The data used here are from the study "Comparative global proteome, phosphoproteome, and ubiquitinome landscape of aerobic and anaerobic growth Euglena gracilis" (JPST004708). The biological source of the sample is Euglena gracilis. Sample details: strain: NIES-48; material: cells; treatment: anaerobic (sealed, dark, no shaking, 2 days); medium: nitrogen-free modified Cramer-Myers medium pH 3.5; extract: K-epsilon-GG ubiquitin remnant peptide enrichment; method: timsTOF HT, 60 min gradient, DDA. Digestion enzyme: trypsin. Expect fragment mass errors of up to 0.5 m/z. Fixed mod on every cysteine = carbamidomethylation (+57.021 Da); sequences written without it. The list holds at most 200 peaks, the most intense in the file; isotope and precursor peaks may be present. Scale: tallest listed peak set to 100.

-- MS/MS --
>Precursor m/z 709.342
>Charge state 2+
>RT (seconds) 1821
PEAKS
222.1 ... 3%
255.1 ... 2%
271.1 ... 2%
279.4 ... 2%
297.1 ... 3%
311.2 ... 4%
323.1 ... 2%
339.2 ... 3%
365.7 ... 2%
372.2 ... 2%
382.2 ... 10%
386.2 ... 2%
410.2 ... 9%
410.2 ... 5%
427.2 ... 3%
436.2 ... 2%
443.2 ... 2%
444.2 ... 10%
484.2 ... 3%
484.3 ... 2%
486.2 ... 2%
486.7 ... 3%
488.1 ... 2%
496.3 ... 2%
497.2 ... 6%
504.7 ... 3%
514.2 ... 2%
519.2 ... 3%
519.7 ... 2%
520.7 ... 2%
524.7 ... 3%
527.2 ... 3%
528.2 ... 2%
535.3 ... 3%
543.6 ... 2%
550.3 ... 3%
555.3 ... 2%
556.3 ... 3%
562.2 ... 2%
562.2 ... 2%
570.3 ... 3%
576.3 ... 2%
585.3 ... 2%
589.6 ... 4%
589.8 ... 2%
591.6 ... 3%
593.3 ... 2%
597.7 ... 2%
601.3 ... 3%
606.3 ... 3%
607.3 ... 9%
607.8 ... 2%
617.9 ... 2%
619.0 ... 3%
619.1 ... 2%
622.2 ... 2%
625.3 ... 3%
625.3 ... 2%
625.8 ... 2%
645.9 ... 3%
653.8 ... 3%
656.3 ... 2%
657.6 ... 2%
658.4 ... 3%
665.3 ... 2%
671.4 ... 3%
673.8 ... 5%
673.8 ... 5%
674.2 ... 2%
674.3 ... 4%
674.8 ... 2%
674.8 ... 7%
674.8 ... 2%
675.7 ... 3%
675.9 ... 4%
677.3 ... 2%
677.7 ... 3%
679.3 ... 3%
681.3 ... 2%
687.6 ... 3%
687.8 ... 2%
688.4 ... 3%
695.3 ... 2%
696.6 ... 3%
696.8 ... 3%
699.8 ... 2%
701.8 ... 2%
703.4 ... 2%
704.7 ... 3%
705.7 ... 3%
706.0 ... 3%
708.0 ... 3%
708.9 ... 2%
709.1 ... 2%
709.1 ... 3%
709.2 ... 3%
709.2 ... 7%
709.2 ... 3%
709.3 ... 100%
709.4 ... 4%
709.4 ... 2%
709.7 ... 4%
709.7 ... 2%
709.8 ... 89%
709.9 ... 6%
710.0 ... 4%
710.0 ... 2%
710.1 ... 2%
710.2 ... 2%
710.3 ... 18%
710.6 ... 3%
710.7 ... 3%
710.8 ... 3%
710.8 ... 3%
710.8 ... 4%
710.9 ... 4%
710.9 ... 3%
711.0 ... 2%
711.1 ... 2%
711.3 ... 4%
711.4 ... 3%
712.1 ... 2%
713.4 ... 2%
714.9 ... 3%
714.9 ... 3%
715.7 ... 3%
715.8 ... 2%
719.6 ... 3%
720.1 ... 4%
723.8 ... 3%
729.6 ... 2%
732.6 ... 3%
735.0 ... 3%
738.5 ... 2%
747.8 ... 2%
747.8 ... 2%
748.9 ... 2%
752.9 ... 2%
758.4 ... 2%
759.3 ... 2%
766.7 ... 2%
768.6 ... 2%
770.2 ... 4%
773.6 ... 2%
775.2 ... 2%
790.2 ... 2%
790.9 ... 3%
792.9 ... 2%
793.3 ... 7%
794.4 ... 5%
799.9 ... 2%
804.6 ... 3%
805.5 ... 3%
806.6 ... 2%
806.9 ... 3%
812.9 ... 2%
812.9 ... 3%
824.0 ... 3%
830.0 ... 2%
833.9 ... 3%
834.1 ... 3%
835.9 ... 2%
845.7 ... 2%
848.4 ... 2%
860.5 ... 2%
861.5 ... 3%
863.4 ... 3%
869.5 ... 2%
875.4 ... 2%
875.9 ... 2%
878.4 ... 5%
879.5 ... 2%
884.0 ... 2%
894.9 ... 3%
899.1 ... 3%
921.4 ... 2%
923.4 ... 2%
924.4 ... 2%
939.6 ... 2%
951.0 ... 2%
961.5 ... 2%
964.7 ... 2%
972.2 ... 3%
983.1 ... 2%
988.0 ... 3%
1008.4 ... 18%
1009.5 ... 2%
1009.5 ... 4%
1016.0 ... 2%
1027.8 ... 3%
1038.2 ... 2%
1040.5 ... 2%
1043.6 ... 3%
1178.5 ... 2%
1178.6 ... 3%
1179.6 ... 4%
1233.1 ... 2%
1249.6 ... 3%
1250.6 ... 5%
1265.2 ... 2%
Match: APAGLSQWYGPDR - 0.99
Modified residues: none; Molecular formula: C64H92N18O19; Calculated mass: 1416.6786 Da; Explained intensity: 12%; Bonds covered: 9 of 12; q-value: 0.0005; Source protein: Chloroplast light-harvesting complex II protein Lhcbm5 (A4QPI2); Residues: 218-230; Order not fixed by the main ion series: G10-R13
Fragment annotation:
222.1: b3-H2O
297.1: b4
382.2: a5
410.2: b5
444.2: y4
497.2: b6
607.3: y5
625.3: b7
673.8: y12++
793.3: y6
921.4: y7
1008.4: y8
1009.5: y8 13C
1178.6: y10
1249.6: y11